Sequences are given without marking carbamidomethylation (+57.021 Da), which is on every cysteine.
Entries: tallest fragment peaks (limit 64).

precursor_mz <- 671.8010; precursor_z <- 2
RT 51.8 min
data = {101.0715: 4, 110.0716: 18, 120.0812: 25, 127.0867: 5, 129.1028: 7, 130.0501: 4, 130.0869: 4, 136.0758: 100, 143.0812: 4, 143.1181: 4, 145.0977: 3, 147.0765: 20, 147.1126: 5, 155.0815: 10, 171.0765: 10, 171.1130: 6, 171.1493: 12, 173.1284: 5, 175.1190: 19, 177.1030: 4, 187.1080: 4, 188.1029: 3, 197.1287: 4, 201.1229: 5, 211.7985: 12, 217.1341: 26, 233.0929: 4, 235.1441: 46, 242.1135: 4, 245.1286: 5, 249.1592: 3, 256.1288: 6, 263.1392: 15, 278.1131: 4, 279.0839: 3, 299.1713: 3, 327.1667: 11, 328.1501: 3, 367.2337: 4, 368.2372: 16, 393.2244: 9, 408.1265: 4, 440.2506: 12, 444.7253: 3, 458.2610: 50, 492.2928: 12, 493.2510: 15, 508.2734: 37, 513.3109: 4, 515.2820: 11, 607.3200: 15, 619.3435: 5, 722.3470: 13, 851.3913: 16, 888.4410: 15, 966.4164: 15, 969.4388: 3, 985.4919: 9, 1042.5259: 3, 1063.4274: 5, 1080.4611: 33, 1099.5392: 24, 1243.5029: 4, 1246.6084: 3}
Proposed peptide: VYNDEDDVFAR, probability 99%
Matched intensity: 43%; Bond coverage: 8 of 10; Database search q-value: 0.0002; Organism: Homo sapiens; Peptide ends: one end was not made by the enzyme
Ion assignments: imm(F) (120.0812), imm(Y) (136.0758), y1+ (175.1190), a2+ (235.1441), b2-H2O+ (245.1286), b2+ (263.1392), YN internal (278.1131), y3+ (393.2244), y4+ (492.2928), y5+ (607.3200), y6+ (722.3470), y7+ (851.3913), y8+ (966.4164), y9-NH3+ (1063.4274), y9+ (1080.4611)

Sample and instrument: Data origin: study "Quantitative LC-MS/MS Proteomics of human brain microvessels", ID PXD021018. The specimen is from Homo sapiens. Conditions of this sample: material: brain microvessels; extract: tryptic peptides (FASP). Protein digestion was performed with trypsin. The fragmentation method was HCD, and the measurements were made on Q Exactive HF.